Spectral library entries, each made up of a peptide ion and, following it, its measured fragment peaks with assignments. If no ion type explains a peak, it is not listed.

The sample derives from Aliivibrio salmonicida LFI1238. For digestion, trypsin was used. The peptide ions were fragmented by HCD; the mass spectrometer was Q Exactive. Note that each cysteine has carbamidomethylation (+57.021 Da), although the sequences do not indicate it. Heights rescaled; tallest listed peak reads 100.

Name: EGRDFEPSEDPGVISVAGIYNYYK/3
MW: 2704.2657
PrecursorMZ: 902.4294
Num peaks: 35
213.087 9 internal-DP
217.082 11 internal-SE
242.150 10 internal-AGI
245.077 14 internal-ED
254.150 29 internal-PGV
270.108 13 internal-DPG
278.114 21 internal-YN
310.176 18 y2+
367.234 10 internal-PGVI
429.162 47 internal-PSED
441.175 14 b4-NH3+
473.240 19 y3+
570.259 14 y4-NH3+
581.737 9 b10++
583.237 9 internal-PSEDPG
587.281 24 y4+
605.268 13 b5+
649.768 11 b12-H2O++
658.773 32 b12++
706.315 8 a6+
708.307 27 b13++
716.298 13 b6-H2O+
734.310 63 b6+
750.345 34 y5+
863.430 10 y6+
920.452 64 y7+
991.489 63 y8+
1047.437 18 b9+
1090.564 17 y9+
1144.454 22 b10-H2O+
1162.465 100 b10+
1177.589 42 y10+
1290.674 27 y11+
1316.539 26 b12+
1415.610 25 b13+
Estimated confidence: high

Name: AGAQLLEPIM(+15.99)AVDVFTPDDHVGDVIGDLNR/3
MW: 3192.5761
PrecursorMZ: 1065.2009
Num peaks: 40
227.175 20 internal-LL
242.150 25 internal-QL
243.134 16 internal-LE
257.124 32 internal-GAQ
311.135 15 b4-NH3+
313.187 24 internal-AQL
318.148 13 internal-M(+15.99)AV
328.161 61 b4+
355.234 13 internal-QLL
358.179 48 internal-PIM(+15.99)
370.208 20 internal-GAQL
402.246 64 y3+
413.251 31 a5+
424.218 29 b5-NH3+
429.217 43 internal-PIM(+15.99)A
433.176 17 internal-M(+15.99)AVD
441.246 62 b5+
526.335 13 a6+
528.286 31 internal-PIM(+15.99)AV
537.302 11 b6-NH3+
554.330 26 b6+
574.295 38 y5+
643.312 40 internal-PIM(+15.99)AVD
683.373 24 b7+
687.376 22 y6+
761.368 22 y14++
786.446 51 y7+
958.494 56 y9+
1057.565 27 y10+
1194.624 69 y11+
1224.115 20 y23-CH4SO++
1224.613 34 y23-CH4SO++ isotope
1256.114 26 y23++
1309.651 36 y12+
1521.729 100 y14+
1571.824 19 b15+
1622.777 41 y15+
1769.847 43 y16+
1868.912 16 y17+
1983.944 24 y18+
Estimated confidence: high

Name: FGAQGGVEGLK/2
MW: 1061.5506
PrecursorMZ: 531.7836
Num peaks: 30
84.045 7 imm E-H2O
84.081 9 imm K-NH3
86.097 19 imm L/I
101.071 20 imm Q
120.081 100 imm F
129.066 6 internal-GA
129.102 15 y1-H2O+
130.086 9 y1-NH3+
147.113 14 y1+
177.102 12 a2+
200.103 8 internal-AQ
205.097 49 b2+
214.118 2 internal-GGV
257.124 3 internal-GAQ
260.196 2 y2+
276.134 10 b3+
317.218 11 y3+
385.213 8 y8-H2O++
394.219 1 y8++
404.192 1 b4+
428.250 2 y4-H2O+
446.261 6 y4+
545.329 1 y5+
602.350 5 y6+
659.371 21 y7+
770.403 7 y8-NH3+
787.430 3 y8+
858.467 3 y9+
898.463 1 y10-NH3+
915.490 5 y10+
Estimated confidence: high

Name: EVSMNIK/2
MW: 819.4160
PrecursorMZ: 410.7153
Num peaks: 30
60.045 27 imm S
72.081 100 imm V
84.045 19 imm E-H2O
84.081 19 imm K-NH3
86.097 69 imm L/I
87.056 19 imm N
102.055 17 a1+
104.053 12 imm M
129.102 30 y1-H2O+
130.086 18 y1-NH3+
147.113 35 y1+
187.107 5 internal-VS
191.085 18 internal-SM-CO
200.139 15 internal-NI-CO
201.123 58 a2+
211.107 19 b2-H2O+
219.080 16 internal-SM
228.134 5 internal-NI
229.118 3 b2+
242.186 3 y2-H2O+
246.090 9 internal-MN
260.197 18 y2+
296.660 9 y5++
298.140 12 b3-H2O+
333.122 24 internal-SMN
357.213 9 y3-NH3+
374.239 30 y3+
446.207 3 internal-SMNI
505.280 15 y4+
592.312 37 y5+
Estimated confidence: high

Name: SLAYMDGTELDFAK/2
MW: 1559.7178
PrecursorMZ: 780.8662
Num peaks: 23
120.081 16 imm F
129.102 20 y1-H2O+
130.086 7 y1-NH3+
136.076 52 imm Y
147.113 13 y1+
173.129 93 a2+
183.113 14 b2-H2O+
201.124 100 b2+
207.113 31 internal-AY-CO
218.150 10 y2+
219.113 12 internal-FA
235.108 17 internal-AY
254.150 7 b3-H2O+
272.161 60 b3+
365.219 15 y3+
480.247 11 y4+
593.330 10 y5+
722.373 4 y6+
880.442 22 y8+
977.463 5 y9-H2O+
995.469 31 y9+
1126.510 23 y10+
1289.568 9 y11+
Estimated confidence: high